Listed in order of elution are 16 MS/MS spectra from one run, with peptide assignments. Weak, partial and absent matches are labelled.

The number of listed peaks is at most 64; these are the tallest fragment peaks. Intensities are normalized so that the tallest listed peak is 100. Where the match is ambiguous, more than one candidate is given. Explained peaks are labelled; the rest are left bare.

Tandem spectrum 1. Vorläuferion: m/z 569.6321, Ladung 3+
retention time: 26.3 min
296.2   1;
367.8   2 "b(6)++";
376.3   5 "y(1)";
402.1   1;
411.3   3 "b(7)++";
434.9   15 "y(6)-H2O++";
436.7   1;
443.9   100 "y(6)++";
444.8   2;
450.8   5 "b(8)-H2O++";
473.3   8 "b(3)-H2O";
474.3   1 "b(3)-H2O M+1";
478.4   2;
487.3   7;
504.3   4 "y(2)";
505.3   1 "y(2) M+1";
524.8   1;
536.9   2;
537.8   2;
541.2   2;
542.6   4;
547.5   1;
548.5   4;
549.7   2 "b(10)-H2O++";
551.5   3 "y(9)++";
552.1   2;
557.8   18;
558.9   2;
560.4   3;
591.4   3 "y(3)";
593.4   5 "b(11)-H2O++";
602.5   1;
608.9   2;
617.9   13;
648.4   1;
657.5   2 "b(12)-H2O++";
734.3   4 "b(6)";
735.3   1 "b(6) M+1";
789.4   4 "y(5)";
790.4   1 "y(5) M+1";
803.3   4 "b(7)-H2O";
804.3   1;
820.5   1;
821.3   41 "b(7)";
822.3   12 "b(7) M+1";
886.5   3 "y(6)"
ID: [TMT6plex]-GGM[Oxidation]N[Deamidated]GASPPTSQK[TMT6plex] [probable, 95%]
PTMs: a TMT 6/10/11-plex tag on the N-terminus, oxidation on M3, deamidation on N4 and a TMT 6/10/11-plex tag on K13 | Bond coverage: 7 of 12 | Protein's organism: Mus musculus

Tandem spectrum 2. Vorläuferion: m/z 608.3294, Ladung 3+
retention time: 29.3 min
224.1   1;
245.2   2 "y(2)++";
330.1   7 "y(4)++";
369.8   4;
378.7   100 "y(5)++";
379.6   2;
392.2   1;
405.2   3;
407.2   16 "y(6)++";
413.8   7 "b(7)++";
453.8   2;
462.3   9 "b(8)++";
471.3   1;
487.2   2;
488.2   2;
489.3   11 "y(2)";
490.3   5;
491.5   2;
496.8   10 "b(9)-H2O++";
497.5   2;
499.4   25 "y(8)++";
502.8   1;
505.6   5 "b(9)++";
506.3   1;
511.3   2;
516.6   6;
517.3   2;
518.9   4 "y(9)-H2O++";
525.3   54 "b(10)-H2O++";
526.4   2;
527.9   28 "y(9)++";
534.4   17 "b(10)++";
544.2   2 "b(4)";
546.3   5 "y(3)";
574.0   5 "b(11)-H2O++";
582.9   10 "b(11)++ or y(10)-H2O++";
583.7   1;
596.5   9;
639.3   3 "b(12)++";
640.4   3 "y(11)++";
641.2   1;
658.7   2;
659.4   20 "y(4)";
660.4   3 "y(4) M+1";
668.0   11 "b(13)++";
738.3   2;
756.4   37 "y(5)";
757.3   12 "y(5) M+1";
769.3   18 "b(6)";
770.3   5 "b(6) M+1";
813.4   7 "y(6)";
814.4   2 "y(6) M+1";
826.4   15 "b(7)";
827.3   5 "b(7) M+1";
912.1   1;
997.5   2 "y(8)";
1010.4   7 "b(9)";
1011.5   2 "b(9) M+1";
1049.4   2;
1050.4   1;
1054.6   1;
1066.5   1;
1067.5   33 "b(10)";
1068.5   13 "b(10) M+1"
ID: [TMT6plex]-GP[Oxidation]SGPQGPSGPP[Oxidation]GP[Oxidation]K[TMT6plex] [favoured, 70%] or anything else [outside chance, 30%]

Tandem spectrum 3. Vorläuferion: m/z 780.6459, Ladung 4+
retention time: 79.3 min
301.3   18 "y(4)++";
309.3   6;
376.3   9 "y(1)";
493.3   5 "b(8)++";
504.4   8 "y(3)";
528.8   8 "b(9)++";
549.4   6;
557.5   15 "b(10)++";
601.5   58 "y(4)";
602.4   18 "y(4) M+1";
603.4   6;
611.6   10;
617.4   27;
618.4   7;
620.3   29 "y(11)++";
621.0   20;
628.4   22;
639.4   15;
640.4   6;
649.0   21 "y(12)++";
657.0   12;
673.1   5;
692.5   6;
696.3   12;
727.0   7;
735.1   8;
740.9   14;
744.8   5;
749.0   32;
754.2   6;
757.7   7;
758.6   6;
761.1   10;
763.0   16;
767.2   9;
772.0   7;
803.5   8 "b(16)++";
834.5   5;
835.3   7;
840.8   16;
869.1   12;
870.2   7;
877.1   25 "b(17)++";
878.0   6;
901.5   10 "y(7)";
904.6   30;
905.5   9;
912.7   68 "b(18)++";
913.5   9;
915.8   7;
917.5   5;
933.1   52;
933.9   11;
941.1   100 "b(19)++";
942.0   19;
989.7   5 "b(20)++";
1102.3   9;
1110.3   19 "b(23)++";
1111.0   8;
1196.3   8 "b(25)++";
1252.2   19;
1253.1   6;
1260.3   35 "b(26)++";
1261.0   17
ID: [TMT6plex]-GAP[Oxidation]GDRGEAGPP[Oxidation]GPAGFAGPP[Oxidation]GADGQPGAK[TMT6plex] [outside chance, 30%] or anything else [favoured, 70%]

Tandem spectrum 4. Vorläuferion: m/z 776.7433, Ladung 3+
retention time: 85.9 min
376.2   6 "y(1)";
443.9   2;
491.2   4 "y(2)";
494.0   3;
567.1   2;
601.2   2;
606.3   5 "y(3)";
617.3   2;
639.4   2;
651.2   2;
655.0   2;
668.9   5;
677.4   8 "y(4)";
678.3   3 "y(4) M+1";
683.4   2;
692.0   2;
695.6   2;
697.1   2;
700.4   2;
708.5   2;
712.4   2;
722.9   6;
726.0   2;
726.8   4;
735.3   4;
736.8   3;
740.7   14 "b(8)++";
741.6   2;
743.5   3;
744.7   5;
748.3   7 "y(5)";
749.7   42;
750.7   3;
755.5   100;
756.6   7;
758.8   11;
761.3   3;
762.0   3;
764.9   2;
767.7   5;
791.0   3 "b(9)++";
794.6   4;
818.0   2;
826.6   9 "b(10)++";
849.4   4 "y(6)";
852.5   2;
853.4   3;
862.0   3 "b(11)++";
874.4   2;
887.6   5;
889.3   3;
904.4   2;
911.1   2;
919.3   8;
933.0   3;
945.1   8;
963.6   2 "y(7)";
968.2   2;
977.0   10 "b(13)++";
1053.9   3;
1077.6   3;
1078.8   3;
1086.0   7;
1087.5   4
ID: [TMT6plex]-K[TMT6plex]LGEM[Oxidation]W[Dioxidation]NNTAADDK[TMT6plex] [probable, 90%]
PTMs: a TMT 6/10/11-plex tag on the N-terminus, a TMT 6/10/11-plex tag on K1, oxidation on M5, dioxidation on W6 and a TMT 6/10/11-plex tag on K14 | Bond coverage: 7 of 13

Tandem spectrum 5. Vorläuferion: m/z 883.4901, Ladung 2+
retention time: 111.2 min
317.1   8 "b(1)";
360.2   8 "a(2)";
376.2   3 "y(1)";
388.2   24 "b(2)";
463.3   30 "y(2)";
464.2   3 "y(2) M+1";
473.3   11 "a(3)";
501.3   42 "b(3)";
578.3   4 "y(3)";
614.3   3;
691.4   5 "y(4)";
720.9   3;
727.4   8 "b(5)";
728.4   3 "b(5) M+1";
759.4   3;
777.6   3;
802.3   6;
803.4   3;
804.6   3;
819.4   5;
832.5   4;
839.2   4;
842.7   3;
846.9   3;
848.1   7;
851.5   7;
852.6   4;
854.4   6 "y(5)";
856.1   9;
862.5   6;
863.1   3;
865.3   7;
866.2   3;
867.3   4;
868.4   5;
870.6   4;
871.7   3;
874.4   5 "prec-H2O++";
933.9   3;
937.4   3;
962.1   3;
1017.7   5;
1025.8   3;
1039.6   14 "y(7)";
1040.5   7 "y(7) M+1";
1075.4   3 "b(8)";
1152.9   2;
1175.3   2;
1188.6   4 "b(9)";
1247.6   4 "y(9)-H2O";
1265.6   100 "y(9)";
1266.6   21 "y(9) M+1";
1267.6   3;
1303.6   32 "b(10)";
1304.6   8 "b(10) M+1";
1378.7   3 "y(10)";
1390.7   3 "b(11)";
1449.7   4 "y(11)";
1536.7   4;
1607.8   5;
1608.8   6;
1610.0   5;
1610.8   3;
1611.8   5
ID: [TMT6plex]-SAIPEGQYIDSK[TMT6plex] [secure, 99%]
PTMs: a TMT 6/10/11-plex tag on the N-terminus and a TMT 6/10/11-plex tag on K12 | Bond coverage: 9 of 11 | Protein's organism: Mus musculus

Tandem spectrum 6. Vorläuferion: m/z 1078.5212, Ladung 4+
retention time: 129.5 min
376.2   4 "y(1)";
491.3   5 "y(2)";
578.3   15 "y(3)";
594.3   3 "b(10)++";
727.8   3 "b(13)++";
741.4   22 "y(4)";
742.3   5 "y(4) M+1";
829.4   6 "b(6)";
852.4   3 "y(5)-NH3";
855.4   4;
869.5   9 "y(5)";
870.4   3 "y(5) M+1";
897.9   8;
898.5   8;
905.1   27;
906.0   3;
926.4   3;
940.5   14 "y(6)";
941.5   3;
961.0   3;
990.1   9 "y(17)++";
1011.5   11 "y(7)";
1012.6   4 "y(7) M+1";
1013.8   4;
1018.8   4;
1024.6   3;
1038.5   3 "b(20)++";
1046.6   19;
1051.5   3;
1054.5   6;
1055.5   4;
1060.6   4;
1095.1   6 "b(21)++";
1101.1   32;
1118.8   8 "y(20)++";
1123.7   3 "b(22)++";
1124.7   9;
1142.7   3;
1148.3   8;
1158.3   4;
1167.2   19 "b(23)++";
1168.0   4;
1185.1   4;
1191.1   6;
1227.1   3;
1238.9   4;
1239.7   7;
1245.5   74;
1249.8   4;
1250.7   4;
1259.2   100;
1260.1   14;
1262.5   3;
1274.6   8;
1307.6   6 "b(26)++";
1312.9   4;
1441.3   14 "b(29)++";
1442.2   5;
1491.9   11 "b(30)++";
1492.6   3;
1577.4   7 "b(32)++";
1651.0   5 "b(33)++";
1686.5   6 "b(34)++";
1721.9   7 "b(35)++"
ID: [TMT6plex]-GRDGVDGPM[Oxidation]GPP[Oxidation]GPPGSP[Oxidation]GP[Oxidation]P[Oxidation]GSPAP[Oxidation]PGLTGNFAAQYSDK[TMT6plex] [outside chance, 20%] or [TMT6plex]-GRDGVDGPM[Oxidation]GPP[Oxidation]GP[Oxidation]PGSP[Oxidation]GPP[Oxidation]GSPAP[Oxidation]PGLTGNFAAQYSDK[TMT6plex] [outside chance, 20%] or [TMT6plex]-GRDGVDGPM[Oxidation]GPP[Oxidation]GPP[Oxidation]GSP[Oxidation]GP[Oxidation]PGSPAP[Oxidation]PGLTGNFAAQYSDK[TMT6plex] [outside chance, 10%] or [TMT6plex]-GRDGVDGPM[Oxidation]GPP[Oxidation]GP[Oxidation]P[Oxidation]GSP[Oxidation]GPPGSPAP[Oxidation]PGLTGNFAAQYSDK[TMT6plex] [outside chance, 5%] or anything else [uncertain, 45%]
Same sequence; the site is what is uncertain.

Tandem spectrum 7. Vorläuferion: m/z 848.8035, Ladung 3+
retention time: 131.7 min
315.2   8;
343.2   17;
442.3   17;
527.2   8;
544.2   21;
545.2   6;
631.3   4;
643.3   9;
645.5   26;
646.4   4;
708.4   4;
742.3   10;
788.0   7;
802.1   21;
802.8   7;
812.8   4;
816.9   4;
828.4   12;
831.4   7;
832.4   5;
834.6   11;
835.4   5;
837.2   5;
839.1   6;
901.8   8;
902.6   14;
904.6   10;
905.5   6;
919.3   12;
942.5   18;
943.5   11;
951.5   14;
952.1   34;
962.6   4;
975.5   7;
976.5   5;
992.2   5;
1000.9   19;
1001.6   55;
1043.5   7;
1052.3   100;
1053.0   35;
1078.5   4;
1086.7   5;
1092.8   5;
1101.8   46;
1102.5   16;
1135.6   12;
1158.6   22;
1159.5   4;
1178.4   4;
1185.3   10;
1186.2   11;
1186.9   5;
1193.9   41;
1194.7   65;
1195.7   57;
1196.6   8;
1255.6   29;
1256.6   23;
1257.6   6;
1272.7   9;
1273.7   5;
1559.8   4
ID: unknown

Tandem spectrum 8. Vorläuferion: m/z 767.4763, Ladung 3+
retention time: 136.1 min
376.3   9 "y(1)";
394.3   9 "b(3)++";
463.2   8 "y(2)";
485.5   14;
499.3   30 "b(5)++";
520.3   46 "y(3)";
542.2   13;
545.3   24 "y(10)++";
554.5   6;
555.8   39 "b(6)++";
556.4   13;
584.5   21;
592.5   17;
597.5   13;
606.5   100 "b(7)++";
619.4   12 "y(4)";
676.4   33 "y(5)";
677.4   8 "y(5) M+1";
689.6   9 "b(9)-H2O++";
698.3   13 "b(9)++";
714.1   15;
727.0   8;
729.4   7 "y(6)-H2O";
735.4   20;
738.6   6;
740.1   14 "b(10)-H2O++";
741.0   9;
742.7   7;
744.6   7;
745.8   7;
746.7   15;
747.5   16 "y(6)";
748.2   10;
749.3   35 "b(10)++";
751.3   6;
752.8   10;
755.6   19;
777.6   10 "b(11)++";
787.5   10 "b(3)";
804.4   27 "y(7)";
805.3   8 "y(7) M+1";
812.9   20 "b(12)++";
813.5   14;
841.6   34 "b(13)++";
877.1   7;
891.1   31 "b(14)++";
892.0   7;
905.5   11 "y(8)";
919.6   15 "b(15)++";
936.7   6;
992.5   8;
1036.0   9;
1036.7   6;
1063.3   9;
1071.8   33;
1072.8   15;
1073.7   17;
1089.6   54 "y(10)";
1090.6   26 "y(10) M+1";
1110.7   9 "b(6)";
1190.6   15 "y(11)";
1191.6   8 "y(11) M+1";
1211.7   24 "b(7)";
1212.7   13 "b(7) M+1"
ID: [TMT6plex]-SLK[TMT6plex]PILTPSTGAGVGSK[TMT6plex] [secure, 99%]
PTMs: a TMT 6/10/11-plex tag on the N-terminus, a TMT 6/10/11-plex tag on K3 and a TMT 6/10/11-plex tag on K17 | Bond coverage: 12 of 16 | Protein's organism: Mus musculus

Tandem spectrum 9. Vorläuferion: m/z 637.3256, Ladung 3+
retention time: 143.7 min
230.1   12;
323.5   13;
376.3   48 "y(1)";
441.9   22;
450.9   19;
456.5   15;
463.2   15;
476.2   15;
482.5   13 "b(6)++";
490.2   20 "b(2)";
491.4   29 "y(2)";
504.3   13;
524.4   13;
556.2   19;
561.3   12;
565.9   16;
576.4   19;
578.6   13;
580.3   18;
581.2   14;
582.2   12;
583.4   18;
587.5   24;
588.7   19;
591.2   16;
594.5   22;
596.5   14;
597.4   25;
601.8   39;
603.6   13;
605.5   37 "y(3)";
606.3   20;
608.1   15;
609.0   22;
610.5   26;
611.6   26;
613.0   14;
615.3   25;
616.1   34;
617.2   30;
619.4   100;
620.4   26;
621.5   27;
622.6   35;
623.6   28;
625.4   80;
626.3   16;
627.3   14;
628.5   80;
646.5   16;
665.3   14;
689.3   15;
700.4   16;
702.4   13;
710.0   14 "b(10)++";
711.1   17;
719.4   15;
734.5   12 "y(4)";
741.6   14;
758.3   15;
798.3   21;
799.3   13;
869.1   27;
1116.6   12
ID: [TMT6plex]-M[Oxidation]LDQDDIVENDK[TMT6plex] at M+1 [outside chance, 25%] or anything else [favoured, 75%]

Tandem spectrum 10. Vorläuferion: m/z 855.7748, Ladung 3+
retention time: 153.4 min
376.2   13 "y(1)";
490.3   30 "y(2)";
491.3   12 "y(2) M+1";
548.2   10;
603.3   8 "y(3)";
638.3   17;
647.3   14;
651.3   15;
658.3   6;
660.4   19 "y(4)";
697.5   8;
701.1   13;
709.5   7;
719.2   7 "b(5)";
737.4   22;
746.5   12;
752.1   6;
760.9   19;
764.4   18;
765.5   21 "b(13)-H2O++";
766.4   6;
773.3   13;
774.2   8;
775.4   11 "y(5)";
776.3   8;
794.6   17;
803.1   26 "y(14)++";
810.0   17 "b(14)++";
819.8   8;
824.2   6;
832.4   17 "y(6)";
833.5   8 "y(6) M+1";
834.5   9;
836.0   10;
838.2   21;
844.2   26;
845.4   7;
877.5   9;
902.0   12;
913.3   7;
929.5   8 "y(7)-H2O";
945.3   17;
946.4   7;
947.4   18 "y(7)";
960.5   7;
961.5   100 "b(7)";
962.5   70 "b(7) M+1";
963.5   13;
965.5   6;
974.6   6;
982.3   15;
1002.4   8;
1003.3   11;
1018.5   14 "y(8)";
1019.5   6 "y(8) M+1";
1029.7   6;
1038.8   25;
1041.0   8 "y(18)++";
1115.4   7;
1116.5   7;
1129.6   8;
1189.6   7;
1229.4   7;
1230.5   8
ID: [TMT6plex]-SPASFEIPASTTEADGDGLNK[TMT6plex] [secure, 99%]
PTMs: a TMT 6/10/11-plex tag on the N-terminus and a TMT 6/10/11-plex tag on K21 | Bond coverage: 11 of 20 | Protein's organism: Mus musculus

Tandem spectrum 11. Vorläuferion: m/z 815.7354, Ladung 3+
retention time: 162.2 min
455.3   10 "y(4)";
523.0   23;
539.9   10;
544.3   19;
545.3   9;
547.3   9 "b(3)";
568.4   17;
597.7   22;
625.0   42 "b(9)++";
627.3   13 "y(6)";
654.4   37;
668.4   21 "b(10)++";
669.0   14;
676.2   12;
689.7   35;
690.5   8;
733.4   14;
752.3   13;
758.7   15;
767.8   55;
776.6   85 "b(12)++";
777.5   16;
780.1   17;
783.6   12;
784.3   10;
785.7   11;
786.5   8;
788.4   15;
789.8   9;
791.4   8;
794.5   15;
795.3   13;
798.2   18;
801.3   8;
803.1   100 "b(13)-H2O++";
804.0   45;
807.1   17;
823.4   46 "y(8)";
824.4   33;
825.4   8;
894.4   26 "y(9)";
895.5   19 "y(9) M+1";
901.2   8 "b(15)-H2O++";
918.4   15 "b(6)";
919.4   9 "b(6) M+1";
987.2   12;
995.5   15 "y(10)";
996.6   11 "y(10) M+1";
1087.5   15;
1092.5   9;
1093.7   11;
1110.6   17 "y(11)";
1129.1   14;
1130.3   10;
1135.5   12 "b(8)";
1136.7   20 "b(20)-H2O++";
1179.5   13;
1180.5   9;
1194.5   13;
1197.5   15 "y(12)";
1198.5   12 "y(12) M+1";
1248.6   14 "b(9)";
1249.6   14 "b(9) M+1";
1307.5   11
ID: [TMT6plex]-VFAENQC[Carbamidomethyl]GLSDTAPVTADLAH [probable, 90%]
PTMs: a TMT 6/10/11-plex tag on the N-terminus and carbamidomethylation on C7 | Bond coverage: 10 of 20 | Protein's organism: Mus musculus

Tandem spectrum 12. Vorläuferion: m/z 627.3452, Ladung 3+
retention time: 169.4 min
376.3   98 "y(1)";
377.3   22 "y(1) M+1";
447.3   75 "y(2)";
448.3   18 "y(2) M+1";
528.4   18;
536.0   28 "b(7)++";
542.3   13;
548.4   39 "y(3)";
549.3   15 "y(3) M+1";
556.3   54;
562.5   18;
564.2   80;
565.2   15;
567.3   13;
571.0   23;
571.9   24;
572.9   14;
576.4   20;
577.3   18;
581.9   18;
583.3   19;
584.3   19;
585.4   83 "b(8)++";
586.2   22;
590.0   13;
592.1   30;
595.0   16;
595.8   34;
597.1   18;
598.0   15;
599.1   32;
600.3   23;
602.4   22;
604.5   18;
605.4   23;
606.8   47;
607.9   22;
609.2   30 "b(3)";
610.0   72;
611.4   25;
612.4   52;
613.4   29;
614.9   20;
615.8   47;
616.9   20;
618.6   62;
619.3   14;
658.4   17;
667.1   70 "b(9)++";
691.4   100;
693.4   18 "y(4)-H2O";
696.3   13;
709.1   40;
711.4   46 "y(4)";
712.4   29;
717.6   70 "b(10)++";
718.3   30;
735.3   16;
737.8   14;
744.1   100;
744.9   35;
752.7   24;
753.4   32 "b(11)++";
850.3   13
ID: [TMT6plex]-SYETW[Trp->Kynurenin]IGVYTAK[TMT6plex] [favoured, 70%] or anything else [outside chance, 30%]

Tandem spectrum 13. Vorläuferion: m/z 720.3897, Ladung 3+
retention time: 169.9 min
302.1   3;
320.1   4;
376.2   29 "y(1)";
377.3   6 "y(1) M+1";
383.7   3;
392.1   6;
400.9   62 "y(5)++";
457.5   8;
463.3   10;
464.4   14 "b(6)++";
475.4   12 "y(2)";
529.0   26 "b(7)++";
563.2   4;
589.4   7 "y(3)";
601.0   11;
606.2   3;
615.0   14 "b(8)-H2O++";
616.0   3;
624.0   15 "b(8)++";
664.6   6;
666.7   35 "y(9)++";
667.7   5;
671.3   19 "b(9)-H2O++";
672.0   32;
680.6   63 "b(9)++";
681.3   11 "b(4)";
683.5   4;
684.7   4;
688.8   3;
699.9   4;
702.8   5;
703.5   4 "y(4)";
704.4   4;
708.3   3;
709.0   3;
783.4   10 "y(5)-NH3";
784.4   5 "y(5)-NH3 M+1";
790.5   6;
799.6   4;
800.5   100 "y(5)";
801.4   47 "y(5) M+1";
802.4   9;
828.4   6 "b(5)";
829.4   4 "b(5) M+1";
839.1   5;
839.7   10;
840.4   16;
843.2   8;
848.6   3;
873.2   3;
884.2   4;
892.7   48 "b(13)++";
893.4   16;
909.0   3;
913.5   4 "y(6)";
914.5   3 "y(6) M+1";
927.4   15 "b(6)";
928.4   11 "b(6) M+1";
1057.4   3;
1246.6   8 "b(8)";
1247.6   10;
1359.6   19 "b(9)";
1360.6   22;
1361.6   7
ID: [TMT6plex]-NSSYFVEW[Trp->Kynurenin]IPNNVK[TMT6plex] [probable, 90%]
PTMs: a TMT 6/10/11-plex tag on the N-terminus, oxidation to kynurenine on W8 and a TMT 6/10/11-plex tag on K14 | Bond coverage: 10 of 13

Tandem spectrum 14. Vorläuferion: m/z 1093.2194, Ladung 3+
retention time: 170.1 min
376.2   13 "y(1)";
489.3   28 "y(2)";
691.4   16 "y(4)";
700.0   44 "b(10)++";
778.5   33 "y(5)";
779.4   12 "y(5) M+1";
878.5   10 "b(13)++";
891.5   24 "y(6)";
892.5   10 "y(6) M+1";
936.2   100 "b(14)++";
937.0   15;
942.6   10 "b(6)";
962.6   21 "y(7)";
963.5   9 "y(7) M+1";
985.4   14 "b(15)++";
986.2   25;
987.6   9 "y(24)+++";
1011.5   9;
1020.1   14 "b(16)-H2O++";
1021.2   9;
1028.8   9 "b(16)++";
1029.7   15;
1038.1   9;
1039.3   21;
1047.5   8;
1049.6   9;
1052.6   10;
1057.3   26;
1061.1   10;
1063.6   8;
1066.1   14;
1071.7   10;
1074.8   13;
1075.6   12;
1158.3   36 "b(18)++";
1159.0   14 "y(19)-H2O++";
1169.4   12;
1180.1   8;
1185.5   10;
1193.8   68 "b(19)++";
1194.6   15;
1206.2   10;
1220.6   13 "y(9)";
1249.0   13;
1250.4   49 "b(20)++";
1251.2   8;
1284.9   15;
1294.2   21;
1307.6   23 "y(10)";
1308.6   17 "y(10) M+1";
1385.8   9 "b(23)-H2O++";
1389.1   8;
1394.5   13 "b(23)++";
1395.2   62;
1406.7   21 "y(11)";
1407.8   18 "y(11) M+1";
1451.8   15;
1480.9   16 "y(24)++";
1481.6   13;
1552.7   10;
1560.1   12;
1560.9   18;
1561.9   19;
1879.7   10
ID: [TMT6plex]-SPQRPFPMIDENNDVSEEALSSDIK[TMT6plex] at M+1 [uncertain, 45%] or [TMT6plex]-SPQRPFPMIDEN[Deamidated]NDVSEEALSSDIK[TMT6plex] [outside chance, 15%] or [TMT6plex]-SPQRPFPMIDENN[Deamidated]DVSEEALSSDIK[TMT6plex] [outside chance, 15%] or anything else [outside chance, 25%]

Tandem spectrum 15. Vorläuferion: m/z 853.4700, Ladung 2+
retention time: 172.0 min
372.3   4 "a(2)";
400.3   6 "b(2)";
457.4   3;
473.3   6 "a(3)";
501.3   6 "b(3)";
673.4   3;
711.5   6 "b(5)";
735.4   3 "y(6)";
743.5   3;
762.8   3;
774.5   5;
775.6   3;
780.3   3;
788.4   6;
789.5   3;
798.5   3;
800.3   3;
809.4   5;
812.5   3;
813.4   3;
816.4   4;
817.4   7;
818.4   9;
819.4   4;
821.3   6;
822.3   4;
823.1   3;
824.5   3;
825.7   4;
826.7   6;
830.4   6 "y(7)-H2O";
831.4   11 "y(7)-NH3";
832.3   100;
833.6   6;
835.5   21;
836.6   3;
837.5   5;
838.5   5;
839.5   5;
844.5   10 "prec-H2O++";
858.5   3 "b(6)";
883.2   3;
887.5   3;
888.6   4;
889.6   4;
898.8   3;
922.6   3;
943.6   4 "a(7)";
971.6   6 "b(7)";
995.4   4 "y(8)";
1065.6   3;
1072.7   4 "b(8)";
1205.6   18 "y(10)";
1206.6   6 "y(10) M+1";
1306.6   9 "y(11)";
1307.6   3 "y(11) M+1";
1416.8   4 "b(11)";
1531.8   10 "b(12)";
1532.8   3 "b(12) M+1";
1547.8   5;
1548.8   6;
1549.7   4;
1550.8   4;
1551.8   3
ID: [TMT6plex]-GITPLFLTSQEDR [secure, 99%]
PTMs: a TMT 6/10/11-plex tag on the N-terminus | Bond coverage: 8 of 12 | Protein's organism: Mus musculus

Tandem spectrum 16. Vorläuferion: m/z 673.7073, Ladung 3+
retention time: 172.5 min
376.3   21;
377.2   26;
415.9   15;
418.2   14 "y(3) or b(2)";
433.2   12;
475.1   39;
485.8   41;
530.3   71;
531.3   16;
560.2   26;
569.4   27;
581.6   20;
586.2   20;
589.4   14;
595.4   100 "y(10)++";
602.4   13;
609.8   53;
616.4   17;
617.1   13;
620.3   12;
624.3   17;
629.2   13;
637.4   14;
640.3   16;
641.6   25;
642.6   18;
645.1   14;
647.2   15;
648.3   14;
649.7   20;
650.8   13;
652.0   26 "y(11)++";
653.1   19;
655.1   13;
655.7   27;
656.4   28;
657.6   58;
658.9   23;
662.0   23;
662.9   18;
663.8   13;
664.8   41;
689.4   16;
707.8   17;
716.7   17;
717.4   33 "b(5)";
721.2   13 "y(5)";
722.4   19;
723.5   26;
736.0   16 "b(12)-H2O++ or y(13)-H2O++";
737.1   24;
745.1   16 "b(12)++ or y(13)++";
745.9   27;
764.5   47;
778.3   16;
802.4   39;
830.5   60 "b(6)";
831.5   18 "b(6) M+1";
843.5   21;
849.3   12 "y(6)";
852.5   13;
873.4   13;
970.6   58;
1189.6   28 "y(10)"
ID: [TMT6plex]-STLSVIPSGVQW[Trp->Kynurenin]IQDR [uncertain, 40%] or anything else [uncertain, 60%]

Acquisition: The sample analysed here came from Mus musculus. Whole eyes minus lens; reduction, alkylation, ethanol-chloroform precipitation, trypsin digestion, TMT11 labelling, pooled, high-pH reversed-phase fractionation into 12 fractions, SPS-MS3 on Orbitrap Fusion Lumos. Digestion of the proteins employed trypsin. Fragmentation: CID; instrument: Orbitrap Fusion Lumos. Fragment masses are of low resolution, good to about 0.5 m/z.